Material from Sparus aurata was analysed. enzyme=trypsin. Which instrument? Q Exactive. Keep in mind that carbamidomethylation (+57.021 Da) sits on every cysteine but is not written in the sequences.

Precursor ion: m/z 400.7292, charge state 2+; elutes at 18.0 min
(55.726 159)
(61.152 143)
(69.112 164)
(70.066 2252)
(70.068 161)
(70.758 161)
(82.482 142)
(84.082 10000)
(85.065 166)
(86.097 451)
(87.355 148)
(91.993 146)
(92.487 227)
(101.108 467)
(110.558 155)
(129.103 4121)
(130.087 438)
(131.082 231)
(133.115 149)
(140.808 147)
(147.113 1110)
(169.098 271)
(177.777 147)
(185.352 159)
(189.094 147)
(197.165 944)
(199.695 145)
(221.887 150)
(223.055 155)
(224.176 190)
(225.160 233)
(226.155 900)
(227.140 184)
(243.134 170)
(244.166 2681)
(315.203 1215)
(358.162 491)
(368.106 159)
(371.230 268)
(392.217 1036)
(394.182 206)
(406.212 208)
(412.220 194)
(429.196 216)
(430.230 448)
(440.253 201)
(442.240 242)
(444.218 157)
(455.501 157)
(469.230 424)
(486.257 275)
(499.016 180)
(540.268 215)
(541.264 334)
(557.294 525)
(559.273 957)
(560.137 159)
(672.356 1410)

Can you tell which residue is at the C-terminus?
That is lysine (K).

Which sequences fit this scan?
KLEDAPK 99%

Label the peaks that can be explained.
147.113 (y1), 244.166 (y2), 315.203 (y3), 430.230 (y4), 559.273 (y5), 672.356 (y6), 371.230 (b3), 486.257 (b4), 557.294 (b5), 129.103 (y1-H2O), 130.087 (y1-NH3), 226.155 (y2-H2O), 227.140 (y2-NH3), 412.220 (y4-H2O), 541.264 (y5-H2O), 224.176 (b2-H2O), 225.160 (b2-NH3), 469.230 (b4-NH3), 540.268 (b5-NH3), 101.108 (a1), 392.217 (precursor-NH3^2+), 169.098 (internal AP), 243.134 (internal LE), 358.162 (internal LED), 429.196 (internal LEDA), 70.066 (Imm-P), 84.082 (Imm-K-NH3), 86.097 (Imm-L/I)

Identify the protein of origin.
Elongation factor 1-alpha (LOC115578802, A0A671YVJ2), residues 386 to 392 (not unique: other genes encoding it, 1).

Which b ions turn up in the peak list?
b3, b4 and b5.